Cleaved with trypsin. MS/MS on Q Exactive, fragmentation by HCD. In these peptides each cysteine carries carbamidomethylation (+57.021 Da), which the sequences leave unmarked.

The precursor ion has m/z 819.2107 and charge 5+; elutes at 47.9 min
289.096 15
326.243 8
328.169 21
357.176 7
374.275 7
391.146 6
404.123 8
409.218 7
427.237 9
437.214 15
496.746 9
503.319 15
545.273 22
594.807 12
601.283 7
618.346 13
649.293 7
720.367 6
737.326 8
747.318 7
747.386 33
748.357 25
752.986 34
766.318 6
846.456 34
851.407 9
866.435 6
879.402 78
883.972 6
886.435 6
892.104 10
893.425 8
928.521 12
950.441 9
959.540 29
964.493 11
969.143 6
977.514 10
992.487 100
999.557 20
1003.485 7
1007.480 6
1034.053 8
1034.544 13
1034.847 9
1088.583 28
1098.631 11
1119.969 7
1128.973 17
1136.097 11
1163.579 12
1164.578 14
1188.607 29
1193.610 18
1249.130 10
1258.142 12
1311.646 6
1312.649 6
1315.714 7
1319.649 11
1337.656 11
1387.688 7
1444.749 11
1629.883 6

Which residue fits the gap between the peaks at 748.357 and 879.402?
The gap equals 131.045 and corresponds to methionine (M), which has a residue mass of 131.040.

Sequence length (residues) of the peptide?
36 residues in total.

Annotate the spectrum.
y3 +KVK (374.28), y4 +E (503.32), y5 +D (618.35), y6 +E (747.39), y7 +V (846.46), y8 +L (959.54), y9 +E (1088.58), y11 +NI (1315.71), y12 +E (1444.75), y17++ (977.51), y18++ +I (1034.05), y20++ +GF (1136.10), y21++ +D (1193.61), y23++ +CQ (1337.66), y23+++ (892.10), b4 (437.21), b6 +PD (649.29), b7 +V (748.36), b8 +M (879.40), b9 +L (992.49), b9++ (496.75), b10++ +P (545.27), b11 +V (1188.61), b11++ (594.81), b12 +M (1319.65), y22-NH3++ (1249.13), a4 (409.22), a7 (720.37), a8 (851.41), a9 (964.49), int. CQ (289.10), int. PVM (328.17), int. IEN (357.18), int. MVC (391.15), int. CQD (404.12), int. PVMV (427.24)

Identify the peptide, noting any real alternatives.
IGEHPDVMLPVMVCQDGFITSHAIENIELVEDEKVK (almost certain)

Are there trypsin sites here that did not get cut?
Missed after K34; count 1.

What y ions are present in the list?
y3, y4, y5, y6, y7, y8, y9, y11, y12, y17, y18, y20, y21 and y23.

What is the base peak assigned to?
The signal at m/z 992.487 corresponds to b9, namely the first 9 residues (IGEHPDVML), charge 1+.

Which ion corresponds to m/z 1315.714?
What appears at m/z 1315.714 is y11, namely the last 11 residues (NIELVEDEKVK), charge 1+.